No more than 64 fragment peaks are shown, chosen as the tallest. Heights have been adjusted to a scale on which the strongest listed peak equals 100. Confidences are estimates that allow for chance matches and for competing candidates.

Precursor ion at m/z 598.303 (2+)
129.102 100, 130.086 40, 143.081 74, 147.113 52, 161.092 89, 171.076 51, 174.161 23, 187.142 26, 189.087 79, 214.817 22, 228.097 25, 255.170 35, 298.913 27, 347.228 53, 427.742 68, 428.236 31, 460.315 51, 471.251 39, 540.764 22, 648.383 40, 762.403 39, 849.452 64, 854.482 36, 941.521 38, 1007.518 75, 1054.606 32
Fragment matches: y1-H2O = 129.102, a2 = 161.092, b2 = 189.087, y10 = 1007.518, y8 = 849.452, y3 = 347.228, y1 = 147.113, y4 = 460.315, b2-H2O = 171.076, y1-NH3 = 130.086, b3-H2O = 228.097
Peptide: STGTSNGMLSIK
Confidence: very high, 99%
Elemental formula: C48H86N14O19S
Intensity explained: 55%
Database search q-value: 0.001
Precursor neutral mass: 1194.591 Da
Order taken from the database: S1-T2, G3-T4, S5-M8, S10-I11

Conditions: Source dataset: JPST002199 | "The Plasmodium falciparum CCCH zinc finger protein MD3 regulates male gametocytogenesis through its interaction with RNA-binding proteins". Recorded for this sample: organism: Plasmodium falciparum. The enzyme used for digestion was trypsin. Acquired with HCD fragmentation.